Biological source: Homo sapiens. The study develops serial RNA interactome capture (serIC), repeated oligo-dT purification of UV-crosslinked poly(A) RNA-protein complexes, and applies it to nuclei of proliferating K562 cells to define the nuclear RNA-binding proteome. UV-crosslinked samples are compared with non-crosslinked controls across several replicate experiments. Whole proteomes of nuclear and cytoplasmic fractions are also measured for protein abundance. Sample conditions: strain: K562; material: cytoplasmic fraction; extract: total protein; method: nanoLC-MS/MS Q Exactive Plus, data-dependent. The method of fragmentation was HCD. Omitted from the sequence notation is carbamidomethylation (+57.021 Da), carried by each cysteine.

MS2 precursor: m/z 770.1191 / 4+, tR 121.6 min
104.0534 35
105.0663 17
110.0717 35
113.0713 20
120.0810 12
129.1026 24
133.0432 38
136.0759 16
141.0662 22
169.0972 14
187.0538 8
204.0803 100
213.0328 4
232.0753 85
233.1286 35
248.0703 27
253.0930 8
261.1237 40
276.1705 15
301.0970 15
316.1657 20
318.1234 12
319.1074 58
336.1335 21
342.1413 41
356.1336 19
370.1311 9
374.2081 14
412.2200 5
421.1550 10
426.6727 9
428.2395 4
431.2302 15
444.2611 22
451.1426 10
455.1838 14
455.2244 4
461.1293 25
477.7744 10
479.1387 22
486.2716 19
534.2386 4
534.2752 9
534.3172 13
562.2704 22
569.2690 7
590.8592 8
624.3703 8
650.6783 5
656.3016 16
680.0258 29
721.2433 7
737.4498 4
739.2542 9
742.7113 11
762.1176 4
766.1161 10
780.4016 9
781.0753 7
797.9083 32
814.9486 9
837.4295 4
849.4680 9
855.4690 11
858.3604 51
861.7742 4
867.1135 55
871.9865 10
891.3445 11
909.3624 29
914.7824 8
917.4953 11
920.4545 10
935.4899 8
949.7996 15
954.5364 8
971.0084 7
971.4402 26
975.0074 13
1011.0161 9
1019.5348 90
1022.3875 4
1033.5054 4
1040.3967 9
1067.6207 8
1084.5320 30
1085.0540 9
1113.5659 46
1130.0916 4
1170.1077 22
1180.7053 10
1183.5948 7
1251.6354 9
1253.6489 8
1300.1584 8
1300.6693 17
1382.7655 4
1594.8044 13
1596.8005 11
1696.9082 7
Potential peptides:
1. CASCPYLGMPAFKPGEKVLLSDSNLHDA (confidence 99%)
Modified residues: only the fixed ones
Molecular formula: C134H209N35O42S3
Matched intensity: 76%
Protein match: Anamorsin (CIAPIN1, Q6FI81)
Location: 285-312
Precursor neutral mass: 3076.447 Da
Order not shown by the fragments: C1-A2, F12-K13, P14-K17, S21-D22, H26-A28
Fragment ions:
- 204.0803: a2
- 1019.5348: y19^2
- 232.0753: b2
- 319.1074: b3
- 867.1135: y24^3
- 858.3604: y8
- 1113.5659: y21^2
- 342.1413: y3
- 261.1237: int. PY
- 133.0432: a1
- 110.0717: imm H
- 104.0534: imm M
- 233.1286: int. PY-CO
- 797.9083: y15^2
- 1084.5320: y10
- 680.0258: y19^3
- 909.3624: b8
- 248.0703: int. SC
- 971.4402: y9
- 461.1293: b4-H2O
- 444.2611: int. PAFK
- 562.2704: int. PYLGM
- 479.1387: b4
- 1170.1077: y22^2
- 316.1657: int. PAF
- 1300.6693: y24^2 isotope
- 136.0759: imm Y
- 656.3016: y6
- 301.0970: b3-H2O
- 276.1705: int. FK
- 431.2302: int. PYLG
- 374.2081: int. PYL
- 169.0972: int. PA
- 1594.8044: y15
- 120.0810: imm F
- 891.3445: b8-H2O
- 742.7113: y21^3
- 920.4545: y25^3
- 421.1550: int. CPY
- 451.1426: a4
- 1040.3967: b9
- 1251.6354: y23^2
- 1011.0161: y19-NH3^2
- 1085.0540: y20^2
- 739.2542: b6
- 780.4016: y22^3
- 935.4899: y17^2
- 1300.1584: y24^2
- 624.3703: int. PGEKVL
- 253.0930: int. HD
- 721.2433: b6-H2O
- 1183.5948: y11
- 569.2690: y5
- 971.0084: y18^2
- 412.2200: int. KPGE
- 455.2244: y4
- 534.2386: int. CPYL
- 1022.3875: b9-H2O